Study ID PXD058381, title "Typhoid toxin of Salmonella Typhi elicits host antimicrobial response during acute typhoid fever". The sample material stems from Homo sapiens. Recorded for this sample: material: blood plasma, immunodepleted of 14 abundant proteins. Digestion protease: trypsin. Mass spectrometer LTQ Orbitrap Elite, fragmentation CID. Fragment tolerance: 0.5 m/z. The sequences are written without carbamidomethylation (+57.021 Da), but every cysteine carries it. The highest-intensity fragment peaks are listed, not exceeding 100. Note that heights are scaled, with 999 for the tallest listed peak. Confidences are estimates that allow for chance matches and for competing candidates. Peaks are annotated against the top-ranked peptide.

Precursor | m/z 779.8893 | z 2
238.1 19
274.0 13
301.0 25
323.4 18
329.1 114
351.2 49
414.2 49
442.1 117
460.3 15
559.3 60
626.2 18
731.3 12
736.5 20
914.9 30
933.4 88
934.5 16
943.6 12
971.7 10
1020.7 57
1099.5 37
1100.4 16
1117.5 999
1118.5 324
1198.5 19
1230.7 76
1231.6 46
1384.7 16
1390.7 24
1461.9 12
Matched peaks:
ion	m/z
y4	460.3
y5 +V	559.3
y8 +PNY	933.4
y9 +S	1020.7
y10 +P	1117.5
y11 +L	1230.7
y12 +C	1390.7
b3 +PAC	329.1
b4 +L	442.1
b6 +PS	626.2
b11	1198.5
b13 +AD	1384.7
a3	301.0
a4	414.2
y8 isotope	934.5
y10 isotope	1118.5
y11 isotope	1231.6
Matches:
#1 PACLPSPNYVVADR (99%)
Modifications: only the fixed ones | Monoisotopic mass: 1557.7610 Da | Mass error: +2.0 ppm | Matched intensity: 89% | Bond coverage: 9 of 13 | From protein: Plasminogen (PLG, P00747) | Protein positions: 683-696 | Species: Homo sapiens | Neutral mass: 1557.764 Da | Cleavage: one end was not made by the enzyme | Order not shown by the fragments: P1-A2, P7-Y9, A12-D13